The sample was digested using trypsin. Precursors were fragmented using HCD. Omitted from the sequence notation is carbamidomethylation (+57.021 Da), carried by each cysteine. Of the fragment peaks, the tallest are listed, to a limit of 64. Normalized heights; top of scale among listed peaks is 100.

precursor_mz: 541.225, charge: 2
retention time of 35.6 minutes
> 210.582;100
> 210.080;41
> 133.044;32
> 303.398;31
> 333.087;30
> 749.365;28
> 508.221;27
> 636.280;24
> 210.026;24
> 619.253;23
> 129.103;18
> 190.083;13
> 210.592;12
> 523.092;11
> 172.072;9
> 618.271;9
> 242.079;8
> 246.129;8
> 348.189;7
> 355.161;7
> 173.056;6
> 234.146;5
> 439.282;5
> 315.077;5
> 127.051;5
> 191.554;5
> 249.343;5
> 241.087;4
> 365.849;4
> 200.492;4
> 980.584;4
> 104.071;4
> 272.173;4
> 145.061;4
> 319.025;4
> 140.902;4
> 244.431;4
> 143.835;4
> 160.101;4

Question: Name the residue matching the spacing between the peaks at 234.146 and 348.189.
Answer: A difference of 114.043 is observed; it matches asparagine (N), residue mass 114.043.

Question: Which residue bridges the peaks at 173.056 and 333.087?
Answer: The peaks are 160.031 apart, matching cysteine (C) with carbamidomethylation with residue mass 160.031.

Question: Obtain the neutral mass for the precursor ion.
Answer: The expression (m/z − 1.00728) × 2 evaluates to 1080.435 Da.

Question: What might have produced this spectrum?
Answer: DGCIQCNSK
Reliability: 0.99

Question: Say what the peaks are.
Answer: 129.10: y1-H2O, 133.04: imm(C(cam)), 145.06: a2, 173.06: b2, 234.15: y2, 315.08: b3-H2O, 333.09: b3, 348.19: y3, 508.22: y4, 618.27: y5-H2O, 619.25: y5-NH3, 636.28: y5, 749.37: y6

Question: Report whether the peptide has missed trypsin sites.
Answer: No missed sites.

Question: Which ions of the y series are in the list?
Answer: y2, y3, y4, y5 and y6.

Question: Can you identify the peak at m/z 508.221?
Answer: The peak at m/z 508.221 is y4: the last 4 residues (CNSK), charge 1+.